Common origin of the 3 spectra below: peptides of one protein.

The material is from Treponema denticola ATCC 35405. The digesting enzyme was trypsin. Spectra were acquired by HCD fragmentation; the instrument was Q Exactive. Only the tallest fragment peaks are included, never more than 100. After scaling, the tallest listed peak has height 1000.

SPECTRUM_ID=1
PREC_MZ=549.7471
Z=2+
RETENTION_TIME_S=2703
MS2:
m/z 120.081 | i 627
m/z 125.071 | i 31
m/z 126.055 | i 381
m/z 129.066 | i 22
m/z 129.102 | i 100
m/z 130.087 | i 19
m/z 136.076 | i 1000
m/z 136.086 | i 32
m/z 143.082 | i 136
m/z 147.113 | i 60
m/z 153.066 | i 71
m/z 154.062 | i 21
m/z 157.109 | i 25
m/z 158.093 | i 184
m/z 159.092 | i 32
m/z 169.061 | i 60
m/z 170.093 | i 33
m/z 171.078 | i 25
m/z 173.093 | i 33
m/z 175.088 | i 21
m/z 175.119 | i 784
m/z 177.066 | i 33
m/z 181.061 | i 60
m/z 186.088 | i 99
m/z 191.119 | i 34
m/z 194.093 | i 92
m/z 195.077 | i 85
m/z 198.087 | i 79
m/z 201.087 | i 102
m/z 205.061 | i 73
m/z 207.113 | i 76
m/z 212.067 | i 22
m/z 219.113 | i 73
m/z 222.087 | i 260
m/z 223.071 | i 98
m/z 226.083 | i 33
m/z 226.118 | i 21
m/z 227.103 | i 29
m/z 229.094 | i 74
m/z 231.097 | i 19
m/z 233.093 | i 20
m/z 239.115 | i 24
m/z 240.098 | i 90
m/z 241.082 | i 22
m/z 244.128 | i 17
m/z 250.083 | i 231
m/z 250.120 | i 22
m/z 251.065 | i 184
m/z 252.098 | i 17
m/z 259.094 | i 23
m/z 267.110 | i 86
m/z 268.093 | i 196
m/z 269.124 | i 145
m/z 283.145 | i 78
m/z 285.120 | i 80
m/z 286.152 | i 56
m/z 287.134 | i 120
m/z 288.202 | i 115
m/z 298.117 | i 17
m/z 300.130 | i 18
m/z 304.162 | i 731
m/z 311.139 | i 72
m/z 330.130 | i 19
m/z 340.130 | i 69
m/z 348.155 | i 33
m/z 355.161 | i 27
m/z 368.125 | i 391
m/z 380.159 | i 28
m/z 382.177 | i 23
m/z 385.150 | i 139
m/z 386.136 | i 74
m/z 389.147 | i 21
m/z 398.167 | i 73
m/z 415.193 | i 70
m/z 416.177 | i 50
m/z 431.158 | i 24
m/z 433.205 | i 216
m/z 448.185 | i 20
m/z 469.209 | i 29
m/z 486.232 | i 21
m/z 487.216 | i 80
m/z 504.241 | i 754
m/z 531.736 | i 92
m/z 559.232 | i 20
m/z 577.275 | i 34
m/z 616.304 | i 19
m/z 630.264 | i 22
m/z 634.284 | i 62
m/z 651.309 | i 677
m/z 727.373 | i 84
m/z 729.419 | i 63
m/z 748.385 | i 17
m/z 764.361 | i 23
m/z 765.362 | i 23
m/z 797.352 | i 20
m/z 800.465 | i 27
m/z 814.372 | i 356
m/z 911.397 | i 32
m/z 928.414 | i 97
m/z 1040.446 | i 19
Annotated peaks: 120.08 -> imm. F; 136.08 -> imm. Y; 143.08 -> a1+; 157.11 -> y1-H2O+; 158.09 -> y1-NH3+; 171.08 -> b1+; 173.09 -> int. AE-CO; 175.12 -> y1+; 191.12 -> int. FA-CO; 201.09 -> int. AE; 219.11 -> int. FA; 231.10 -> int. EE-CO; 241.08 -> int. EE-H2O; 259.09 -> int. EE; 267.11 -> b2-H2O+; 268.09 -> b2-NH3+; 283.15 -> int. YF-CO; 285.12 -> b2+; 286.15 -> y2-H2O+; 287.13 -> y2-NH3+; 304.16 -> y2+; 311.14 -> int. YF; 330.13 -> int. AEE; 348.16 -> int. FAE; 382.18 -> int. YFA; 415.19 -> y3-H2O+; 416.18 -> y3-NH3+; 431.16 -> b3-NH3+; 433.21 -> y3+; 448.19 -> b3+; 486.23 -> y4-H2O+; 487.22 -> y4-NH3+; 504.24 -> y4+; 634.28 -> y5-NH3+; 651.31 -> y5+; 797.35 -> y6-NH3+; 814.37 -> y6+; 911.40 -> y7-NH3+; 928.41 -> y7+
Best hit: [Acetyl]-QNYFAEER [0.90]

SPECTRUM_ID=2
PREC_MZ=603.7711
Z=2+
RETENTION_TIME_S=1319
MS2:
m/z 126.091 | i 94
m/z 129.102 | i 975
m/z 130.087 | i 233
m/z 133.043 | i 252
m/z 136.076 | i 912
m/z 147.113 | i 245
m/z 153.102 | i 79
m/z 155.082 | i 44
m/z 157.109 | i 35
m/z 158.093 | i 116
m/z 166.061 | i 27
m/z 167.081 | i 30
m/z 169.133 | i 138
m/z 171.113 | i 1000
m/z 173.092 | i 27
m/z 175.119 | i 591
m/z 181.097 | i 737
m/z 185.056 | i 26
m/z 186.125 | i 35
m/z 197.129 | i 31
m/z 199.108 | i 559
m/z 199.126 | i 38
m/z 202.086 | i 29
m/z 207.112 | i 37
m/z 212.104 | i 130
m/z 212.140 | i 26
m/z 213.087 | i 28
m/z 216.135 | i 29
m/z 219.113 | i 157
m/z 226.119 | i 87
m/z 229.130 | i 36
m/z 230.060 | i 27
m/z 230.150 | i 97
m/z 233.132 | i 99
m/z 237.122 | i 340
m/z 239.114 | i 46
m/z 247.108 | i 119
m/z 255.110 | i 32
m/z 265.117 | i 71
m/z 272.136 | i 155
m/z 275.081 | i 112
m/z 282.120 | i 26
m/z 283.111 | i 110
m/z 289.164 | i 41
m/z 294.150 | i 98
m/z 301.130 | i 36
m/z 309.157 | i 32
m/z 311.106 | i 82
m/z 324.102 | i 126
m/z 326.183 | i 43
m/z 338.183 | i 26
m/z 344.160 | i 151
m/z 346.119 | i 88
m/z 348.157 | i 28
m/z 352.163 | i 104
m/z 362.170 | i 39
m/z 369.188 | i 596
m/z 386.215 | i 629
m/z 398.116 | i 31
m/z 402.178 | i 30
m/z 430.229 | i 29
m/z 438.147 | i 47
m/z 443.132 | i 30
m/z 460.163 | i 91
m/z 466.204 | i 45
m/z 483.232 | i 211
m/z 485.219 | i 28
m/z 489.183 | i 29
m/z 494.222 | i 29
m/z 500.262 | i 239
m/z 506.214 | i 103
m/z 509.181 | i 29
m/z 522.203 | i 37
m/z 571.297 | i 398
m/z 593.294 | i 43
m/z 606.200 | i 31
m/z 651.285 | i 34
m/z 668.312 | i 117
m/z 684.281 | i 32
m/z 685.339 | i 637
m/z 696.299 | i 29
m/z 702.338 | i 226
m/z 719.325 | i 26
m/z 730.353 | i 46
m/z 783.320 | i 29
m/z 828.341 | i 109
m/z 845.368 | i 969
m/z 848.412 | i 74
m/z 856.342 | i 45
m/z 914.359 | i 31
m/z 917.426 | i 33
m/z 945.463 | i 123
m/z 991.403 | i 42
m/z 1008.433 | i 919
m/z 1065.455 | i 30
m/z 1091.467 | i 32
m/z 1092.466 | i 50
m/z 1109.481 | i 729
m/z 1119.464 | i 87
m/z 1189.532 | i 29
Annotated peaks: 133.04 -> imm. C(cam); 136.08 -> imm. Y; 157.11 -> y1-H2O+; 158.09 -> y1-NH3+; 171.11 -> a2+; 175.12 -> y1+; 181.10 -> b2-H2O+; 199.11 -> b2+; 212.10 -> int. NP; 237.12 -> int. TY-CO; 247.11 -> int. TY-H2O; 265.12 -> int. TY; 272.14 -> y2-NH3+; 275.08 -> int. C[Carbamidomethyl]N; 289.16 -> y2+; 324.10 -> int. YC[Carbamidomethyl]; 344.16 -> b3-H2O+; 346.12 -> int. C[Carbamidomethyl]NA; 362.17 -> b3+; 369.19 -> y3-NH3+; 386.22 -> y3+; 438.15 -> int. YC[Carbamidomethyl]N; 460.16 -> int. C[Carbamidomethyl]NAN; 483.23 -> y4-NH3+; 500.26 -> y4+; 509.18 -> int. YC[Carbamidomethyl]NA; 522.20 -> b4+; 571.30 -> y5+; 668.31 -> y6-NH3+; 685.34 -> y6+; 828.34 -> y7-NH3+; 845.37 -> y7+; 991.40 -> y8-NH3+; 1008.43 -> y8+; 1091.47 -> y9-H2O+; 1109.48 -> y9+
Best hit: PTYC[Carbamidomethyl]NANPNR [0.99]

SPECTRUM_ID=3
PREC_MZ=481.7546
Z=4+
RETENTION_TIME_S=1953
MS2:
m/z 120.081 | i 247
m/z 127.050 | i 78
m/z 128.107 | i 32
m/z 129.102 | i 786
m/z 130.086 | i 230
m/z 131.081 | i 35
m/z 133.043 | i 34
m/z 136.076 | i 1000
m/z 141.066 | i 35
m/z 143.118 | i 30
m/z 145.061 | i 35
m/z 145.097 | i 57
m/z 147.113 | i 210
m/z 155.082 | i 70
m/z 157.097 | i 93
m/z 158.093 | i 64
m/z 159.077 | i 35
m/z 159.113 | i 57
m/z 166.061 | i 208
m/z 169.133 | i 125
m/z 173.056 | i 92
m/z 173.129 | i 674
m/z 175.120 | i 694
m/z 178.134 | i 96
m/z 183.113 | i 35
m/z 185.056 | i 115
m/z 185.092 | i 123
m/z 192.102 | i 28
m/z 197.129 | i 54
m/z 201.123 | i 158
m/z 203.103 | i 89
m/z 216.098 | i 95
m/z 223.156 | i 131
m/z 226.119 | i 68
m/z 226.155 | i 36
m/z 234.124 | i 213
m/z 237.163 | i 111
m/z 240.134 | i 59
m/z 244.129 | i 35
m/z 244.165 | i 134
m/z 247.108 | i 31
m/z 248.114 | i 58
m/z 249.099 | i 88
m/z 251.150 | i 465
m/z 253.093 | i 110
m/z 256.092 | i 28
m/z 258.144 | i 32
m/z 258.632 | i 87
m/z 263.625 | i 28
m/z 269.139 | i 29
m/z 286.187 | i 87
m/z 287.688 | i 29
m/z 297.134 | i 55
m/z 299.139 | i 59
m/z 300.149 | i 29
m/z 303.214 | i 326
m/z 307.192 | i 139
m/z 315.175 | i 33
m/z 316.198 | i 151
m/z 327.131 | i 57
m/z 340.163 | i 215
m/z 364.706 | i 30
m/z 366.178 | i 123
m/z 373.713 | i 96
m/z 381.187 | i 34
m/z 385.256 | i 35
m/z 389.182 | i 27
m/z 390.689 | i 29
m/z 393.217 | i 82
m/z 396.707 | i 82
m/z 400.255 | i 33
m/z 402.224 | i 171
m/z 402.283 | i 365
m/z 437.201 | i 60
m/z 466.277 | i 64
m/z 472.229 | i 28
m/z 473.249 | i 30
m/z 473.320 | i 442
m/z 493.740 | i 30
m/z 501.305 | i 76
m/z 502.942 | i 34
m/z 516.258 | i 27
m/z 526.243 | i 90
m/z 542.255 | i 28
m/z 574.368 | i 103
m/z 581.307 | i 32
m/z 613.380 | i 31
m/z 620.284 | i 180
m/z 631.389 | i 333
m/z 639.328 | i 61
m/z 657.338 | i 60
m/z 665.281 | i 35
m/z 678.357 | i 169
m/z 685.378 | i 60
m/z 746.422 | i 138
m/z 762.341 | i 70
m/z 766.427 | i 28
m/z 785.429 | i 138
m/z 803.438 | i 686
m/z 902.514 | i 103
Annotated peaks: 129.10 -> int. VG-CO; 131.08 -> int. GT-CO; 136.08 -> imm. Y; 141.07 -> int. GT-H2O; 145.06 -> int. GN[Deamidated]-CO; 157.10 -> int. VG; 158.09 -> y1-NH3+; 159.08 -> int. GT; 173.06 -> int. GN[Deamidated]; 173.13 -> int. TV-CO; 175.12 -> y1+; 183.11 -> int. TV-H2O; 185.09 -> int. TT-H2O; 201.12 -> int. TV; 203.10 -> int. TT; 223.16 -> a2+; 237.16 -> y4++; 240.13 -> int. TVG-H2O; 244.13 -> int. DK; 251.15 -> b2+; 253.09 -> int. HD; 258.14 -> int. TVG; 286.19 -> y2-NH3+; 287.69 -> y5++; 303.21 -> y2+; 307.19 -> y6-H2O++; 316.20 -> y6++; 364.71 -> y7-H2O++; 366.18 -> b3+; 373.71 -> y7++; 381.19 -> int. HDK; 385.26 -> y3-NH3+; 393.22 -> y8-H2O++; 400.26 -> int. TAVK; 402.22 -> y8++; 402.28 -> y3+; 473.32 -> y4+; 574.37 -> y5+; 613.38 -> y6-H2O+; 631.39 -> y6+; 639.33 -> b5-H2O+; 657.34 -> b5+; 746.42 -> y7+; 785.43 -> y8-H2O+; 803.44 -> y8+; 902.51 -> y9+
Best hit: LHDKYYTTVGN[Deamidated]GTAVKR [0.99]

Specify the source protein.
Glycine reductase complex selenoprotein GrdB2 (grdB-2, Q73KU8).

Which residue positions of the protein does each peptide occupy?
QNYFAEER (177-184), PTYCNANPNR (278-287), LHDKYYTTVGNGTAVKR (306-322).

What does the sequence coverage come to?
35 of its 431 residues (8%).